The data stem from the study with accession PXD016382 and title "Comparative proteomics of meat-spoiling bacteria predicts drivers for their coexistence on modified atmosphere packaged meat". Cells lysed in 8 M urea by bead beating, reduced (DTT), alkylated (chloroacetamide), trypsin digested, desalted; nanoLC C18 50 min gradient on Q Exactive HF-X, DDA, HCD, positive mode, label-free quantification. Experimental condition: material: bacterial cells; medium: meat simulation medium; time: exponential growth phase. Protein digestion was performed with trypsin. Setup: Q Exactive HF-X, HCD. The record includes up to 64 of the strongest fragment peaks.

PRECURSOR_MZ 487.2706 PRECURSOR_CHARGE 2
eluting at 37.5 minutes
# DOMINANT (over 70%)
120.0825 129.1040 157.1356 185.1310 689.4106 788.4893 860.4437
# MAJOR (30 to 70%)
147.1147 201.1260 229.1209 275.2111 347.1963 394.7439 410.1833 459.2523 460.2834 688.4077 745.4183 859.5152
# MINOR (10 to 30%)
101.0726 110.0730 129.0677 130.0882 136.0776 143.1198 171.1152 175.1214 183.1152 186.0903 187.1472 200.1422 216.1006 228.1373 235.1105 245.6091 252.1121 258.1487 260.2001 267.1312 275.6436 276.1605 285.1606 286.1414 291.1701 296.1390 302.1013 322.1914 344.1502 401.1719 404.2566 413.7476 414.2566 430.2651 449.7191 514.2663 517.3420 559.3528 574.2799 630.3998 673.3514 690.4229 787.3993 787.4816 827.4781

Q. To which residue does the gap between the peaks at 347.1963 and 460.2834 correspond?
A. The distance between the peaks is 113.0871, which fits the residue mass of leucine or isoleucine (L/I), 113.0841.

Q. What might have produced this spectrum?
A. IDDAVLAEK
Confidence: very high, 99%

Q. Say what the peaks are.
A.
- y1, 147.1147
- y2, 276.1605
- y3, 347.1963
- y4, 460.2834
- y5, 559.3528
- y7, 745.4183
- y8, 860.4437
- b2, 229.1209
- b3, 344.1502
- y1-H2O, 129.1040
- y1-NH3, 130.0882
- y2-H2O, 258.1487
- a2, 201.1260
- int(DAV), 286.1414
- int(DDA), 302.1013
- int(DDAV), 401.1719

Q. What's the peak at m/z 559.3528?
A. The peak at m/z 559.3528 is assigned to y5, which represents the last 5 residues (VLAEK), charge 1+.